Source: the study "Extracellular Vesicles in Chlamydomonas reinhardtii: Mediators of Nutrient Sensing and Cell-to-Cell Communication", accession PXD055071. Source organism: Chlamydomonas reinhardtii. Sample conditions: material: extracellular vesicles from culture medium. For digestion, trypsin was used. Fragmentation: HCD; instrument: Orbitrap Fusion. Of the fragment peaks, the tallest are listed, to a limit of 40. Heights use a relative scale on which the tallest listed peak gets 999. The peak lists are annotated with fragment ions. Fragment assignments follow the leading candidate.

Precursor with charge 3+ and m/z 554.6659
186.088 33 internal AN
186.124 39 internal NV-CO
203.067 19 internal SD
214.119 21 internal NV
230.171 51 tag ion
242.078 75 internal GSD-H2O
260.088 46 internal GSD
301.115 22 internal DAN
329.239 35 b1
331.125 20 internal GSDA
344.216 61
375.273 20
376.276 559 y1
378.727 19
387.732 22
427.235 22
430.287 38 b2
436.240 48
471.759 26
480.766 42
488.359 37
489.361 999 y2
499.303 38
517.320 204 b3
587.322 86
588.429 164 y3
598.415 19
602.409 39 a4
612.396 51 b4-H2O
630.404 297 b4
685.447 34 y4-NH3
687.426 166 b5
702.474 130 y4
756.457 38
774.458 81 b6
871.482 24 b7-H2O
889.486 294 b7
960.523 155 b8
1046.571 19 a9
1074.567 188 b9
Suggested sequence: (tmt)-VTSIGSDANVIK(tmt)
Confidence: near certain
Competing matches: nothing close
Modified residues: a TMT 6/10/11-plex tag on the N-terminus and a TMT 6/10/11-plex tag on K12 | Monoisotopic mass: 1660.9765 Da | Error: -0.4 ppm | Explained intensity: 89% | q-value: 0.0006 | Precursor neutral mass: 1660.976 Da